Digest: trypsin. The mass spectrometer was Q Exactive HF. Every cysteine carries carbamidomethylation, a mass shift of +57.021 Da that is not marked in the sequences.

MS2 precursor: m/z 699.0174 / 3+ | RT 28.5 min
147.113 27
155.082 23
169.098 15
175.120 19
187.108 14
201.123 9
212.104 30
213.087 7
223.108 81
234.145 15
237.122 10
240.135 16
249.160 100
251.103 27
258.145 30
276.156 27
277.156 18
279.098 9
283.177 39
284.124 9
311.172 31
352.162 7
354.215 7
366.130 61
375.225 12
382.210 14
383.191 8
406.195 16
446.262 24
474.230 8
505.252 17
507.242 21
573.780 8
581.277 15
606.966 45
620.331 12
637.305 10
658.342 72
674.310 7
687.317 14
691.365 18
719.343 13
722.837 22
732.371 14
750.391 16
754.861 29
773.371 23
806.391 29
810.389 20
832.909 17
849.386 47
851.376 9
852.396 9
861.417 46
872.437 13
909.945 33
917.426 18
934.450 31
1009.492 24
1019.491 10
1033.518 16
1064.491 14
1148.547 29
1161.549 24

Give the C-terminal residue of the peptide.
That is lysine (K).

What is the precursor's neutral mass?
The expression (m/z − 1.00728) × 3 evaluates to 2094.030 Da.

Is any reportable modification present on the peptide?
No, none to report.

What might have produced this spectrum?
YLPGGVASGFHHVDPDAVEK
Certainty: 99%
Other contenders: none found

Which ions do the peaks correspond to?
147.11 y1 | 276.16 y2 | 375.23 y3 | 446.26 y4 | 658.34 y6 | 773.37 y7 | 872.44 y8 | 1009.49 y9 | 505.25 y9^2 | 573.78 y10^2 | 754.86 y14^2 | 832.91 y16^2 | 861.42 y17^2 | 909.95 y18^2 | 606.97 y18^3 | 277.16 b2 | 258.15 y2-H2O | 249.16 a2 | 212.10 int(PGG) | 284.12 int(PDA) | 311.17 int(PGGV) | 352.16 int(HVD) | 382.21 int(PGGVA) | 383.19 int(PDAV)